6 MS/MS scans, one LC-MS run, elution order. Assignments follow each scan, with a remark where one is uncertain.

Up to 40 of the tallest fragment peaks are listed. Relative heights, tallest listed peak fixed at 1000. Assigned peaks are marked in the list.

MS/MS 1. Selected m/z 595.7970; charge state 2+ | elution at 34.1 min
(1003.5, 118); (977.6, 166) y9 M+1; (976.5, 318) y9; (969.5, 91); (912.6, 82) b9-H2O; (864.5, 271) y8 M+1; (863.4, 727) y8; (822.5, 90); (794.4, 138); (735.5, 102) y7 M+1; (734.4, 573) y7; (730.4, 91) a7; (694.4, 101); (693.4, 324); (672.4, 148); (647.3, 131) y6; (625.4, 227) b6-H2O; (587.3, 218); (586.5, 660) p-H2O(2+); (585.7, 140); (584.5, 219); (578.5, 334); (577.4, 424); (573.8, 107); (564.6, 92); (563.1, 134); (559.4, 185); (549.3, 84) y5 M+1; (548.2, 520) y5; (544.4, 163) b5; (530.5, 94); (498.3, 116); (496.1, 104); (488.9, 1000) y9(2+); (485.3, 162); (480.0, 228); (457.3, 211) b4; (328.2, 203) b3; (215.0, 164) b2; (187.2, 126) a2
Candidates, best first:
1. DVIESVN(+0.98)TANK, low
2. DVIESVNTAN(+0.98)K, very low
Positional isomers that this scan does not fully resolve.

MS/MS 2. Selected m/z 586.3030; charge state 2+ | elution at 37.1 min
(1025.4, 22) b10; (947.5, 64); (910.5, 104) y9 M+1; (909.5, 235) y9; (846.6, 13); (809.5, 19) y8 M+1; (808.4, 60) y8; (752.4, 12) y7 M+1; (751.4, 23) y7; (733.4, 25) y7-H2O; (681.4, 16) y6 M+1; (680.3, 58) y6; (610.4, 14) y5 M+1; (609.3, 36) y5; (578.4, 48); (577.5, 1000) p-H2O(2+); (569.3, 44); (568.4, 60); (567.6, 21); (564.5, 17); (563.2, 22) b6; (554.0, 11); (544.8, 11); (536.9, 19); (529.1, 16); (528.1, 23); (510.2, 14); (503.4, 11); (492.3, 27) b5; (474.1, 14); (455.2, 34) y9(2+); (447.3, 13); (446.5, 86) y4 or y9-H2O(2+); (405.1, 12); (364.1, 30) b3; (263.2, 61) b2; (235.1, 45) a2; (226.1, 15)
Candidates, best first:
1. VYTGAAYEGIK, high
Precursor error: -0.5 ppm | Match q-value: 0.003 | Order not shown by the fragments: V1-Y2, Y7-I10

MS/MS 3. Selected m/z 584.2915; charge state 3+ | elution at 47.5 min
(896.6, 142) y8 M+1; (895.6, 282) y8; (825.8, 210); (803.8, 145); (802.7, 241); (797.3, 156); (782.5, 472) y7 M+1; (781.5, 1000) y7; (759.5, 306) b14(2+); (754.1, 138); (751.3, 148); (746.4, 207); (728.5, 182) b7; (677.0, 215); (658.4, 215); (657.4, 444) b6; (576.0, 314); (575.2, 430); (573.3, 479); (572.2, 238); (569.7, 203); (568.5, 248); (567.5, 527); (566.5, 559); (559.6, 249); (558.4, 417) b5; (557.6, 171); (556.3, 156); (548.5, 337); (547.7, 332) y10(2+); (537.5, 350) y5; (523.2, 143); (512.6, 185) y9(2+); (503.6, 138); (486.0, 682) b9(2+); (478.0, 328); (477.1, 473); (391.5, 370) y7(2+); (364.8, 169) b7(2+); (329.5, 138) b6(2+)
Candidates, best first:
1. KN(+0.98)SNIVAQNPFTSDSK, low
2. KNSN(+0.98)IVAQNPFTSDSK, low
Positional isomers that this scan does not fully resolve.

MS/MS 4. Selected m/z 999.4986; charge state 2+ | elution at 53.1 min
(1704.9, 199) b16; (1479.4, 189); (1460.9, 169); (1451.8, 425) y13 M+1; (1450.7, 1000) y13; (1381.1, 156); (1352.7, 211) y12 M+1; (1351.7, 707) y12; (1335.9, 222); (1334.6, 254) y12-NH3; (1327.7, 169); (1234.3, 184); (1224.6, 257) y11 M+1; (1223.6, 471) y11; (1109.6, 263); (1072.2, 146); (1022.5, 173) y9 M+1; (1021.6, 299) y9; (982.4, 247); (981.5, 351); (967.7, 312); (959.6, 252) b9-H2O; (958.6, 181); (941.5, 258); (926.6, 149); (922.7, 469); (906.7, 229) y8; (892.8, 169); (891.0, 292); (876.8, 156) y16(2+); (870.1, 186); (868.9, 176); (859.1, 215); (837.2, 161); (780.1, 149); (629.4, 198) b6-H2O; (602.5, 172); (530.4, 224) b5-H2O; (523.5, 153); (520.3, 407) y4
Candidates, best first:
1. FVSTLVQDSN(+0.98)GNSQLIM(+15.99)K, medium

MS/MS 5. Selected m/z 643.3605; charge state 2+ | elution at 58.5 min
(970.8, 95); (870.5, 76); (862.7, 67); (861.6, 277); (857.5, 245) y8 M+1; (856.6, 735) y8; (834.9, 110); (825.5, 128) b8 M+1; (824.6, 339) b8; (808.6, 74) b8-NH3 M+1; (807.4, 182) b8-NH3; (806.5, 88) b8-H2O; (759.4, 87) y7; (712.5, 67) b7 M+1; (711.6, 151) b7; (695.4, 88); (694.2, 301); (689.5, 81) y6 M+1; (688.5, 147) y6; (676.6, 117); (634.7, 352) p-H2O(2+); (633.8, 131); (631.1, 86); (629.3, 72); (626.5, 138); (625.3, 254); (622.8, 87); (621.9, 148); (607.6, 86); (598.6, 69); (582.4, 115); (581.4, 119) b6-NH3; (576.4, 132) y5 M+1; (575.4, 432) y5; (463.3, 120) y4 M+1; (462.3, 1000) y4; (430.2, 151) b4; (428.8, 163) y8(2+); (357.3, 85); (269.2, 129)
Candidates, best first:
1. LSDNPAIIPFAK, high
Precursor error: -1.0 ppm | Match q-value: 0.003 | Order not shown by the fragments: L1-N4, P9-K12

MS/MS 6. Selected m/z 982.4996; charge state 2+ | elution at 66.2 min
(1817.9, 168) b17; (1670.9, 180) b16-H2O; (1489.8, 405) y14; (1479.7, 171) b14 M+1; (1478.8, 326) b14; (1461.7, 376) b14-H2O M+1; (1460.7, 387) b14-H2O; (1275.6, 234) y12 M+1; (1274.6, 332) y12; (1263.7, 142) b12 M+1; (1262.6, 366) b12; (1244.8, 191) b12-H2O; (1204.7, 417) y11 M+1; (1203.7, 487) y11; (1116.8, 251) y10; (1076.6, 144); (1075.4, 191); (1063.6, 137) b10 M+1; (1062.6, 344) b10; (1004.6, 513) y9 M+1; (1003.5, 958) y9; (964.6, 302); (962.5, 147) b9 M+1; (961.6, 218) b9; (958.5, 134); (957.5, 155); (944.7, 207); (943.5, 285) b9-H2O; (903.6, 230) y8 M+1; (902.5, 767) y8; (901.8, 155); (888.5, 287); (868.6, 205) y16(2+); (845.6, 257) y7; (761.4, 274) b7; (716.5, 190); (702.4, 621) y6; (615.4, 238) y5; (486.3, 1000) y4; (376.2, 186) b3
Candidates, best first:
1. DLFVSQASLTGE(+14.02)SEPIEK, fairly high
Precursor error: +3.1 ppm | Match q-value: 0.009 | Order not shown by the fragments: D1-L2, S5-Q6, P15-E17

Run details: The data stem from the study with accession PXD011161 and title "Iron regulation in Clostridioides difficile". The analysed material came from Clostridioides difficile 050-P50-2011. Recorded for this sample: material: cells (cytoplasmic proteome); genotype: wild type; treatment: high iron; dose: 15 µM iron; time: exponential growth phase; medium: Clostridium difficile minimal medium (CDMM). The digestion used trypsin. How were the spectra acquired? On LTQ Orbitrap Elite, using CID. Fragments were measured at unit resolution, so match them within 0.5 m/z.